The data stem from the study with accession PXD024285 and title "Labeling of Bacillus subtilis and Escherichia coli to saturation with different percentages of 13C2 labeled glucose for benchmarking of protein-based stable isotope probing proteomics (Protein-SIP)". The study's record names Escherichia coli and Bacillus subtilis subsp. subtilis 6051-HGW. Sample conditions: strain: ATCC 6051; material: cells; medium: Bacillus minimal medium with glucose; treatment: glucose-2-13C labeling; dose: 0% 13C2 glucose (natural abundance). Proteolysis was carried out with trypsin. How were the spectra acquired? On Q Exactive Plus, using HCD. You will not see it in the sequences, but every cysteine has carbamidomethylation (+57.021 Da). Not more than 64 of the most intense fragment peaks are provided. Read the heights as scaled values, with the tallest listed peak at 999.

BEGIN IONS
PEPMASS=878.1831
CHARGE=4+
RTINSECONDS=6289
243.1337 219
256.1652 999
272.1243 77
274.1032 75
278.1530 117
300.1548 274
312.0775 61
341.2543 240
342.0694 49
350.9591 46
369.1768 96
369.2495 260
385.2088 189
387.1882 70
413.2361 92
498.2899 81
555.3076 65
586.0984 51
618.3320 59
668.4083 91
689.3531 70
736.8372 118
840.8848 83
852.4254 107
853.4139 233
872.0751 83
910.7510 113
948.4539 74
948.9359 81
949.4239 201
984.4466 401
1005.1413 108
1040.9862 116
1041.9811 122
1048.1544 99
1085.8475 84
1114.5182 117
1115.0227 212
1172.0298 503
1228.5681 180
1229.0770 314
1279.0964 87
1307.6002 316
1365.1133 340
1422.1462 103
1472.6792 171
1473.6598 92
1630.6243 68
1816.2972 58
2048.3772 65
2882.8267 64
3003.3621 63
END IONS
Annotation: int. IE at 243.1337; b3 at 256.1652; int. DGT at 274.1032; y2 at 278.1530; int. IEG at 300.1548; a4 at 341.2543; int. EEK-H2O at 369.1768; b4 at 369.2495; int. EEK at 387.1882; int. LIEG at 413.2361; b5 at 498.2899; b6 at 555.3076; b7 at 668.4083; y12 2+ at 736.8372; y14 2+ at 840.8848; y23 3+ at 872.0751; y16 2+ at 948.9359; y17 2+ at 984.4466; y18 2+ at 1040.9862; y19 2+ at 1114.5182; y19 2+ isotope at 1115.0227; y20 2+ at 1172.0298; y21 2+ at 1228.5681; y21 2+ isotope at 1229.0770; y22 2+ at 1279.0964; y23 2+ at 1307.6002; y24 2+ at 1365.1133; y12 at 1472.6792
Proposed sequence: AALIEGLLDGTIDFIATDHAPHTEEEKNTEMK, firm
Error: +0.0 ppm
Intensity explained: 72%
Observed mass: 3508.703 Da
Stretches of unproven order: A1-L3, T17-D18, H19-A20, P21-E30, M31-K32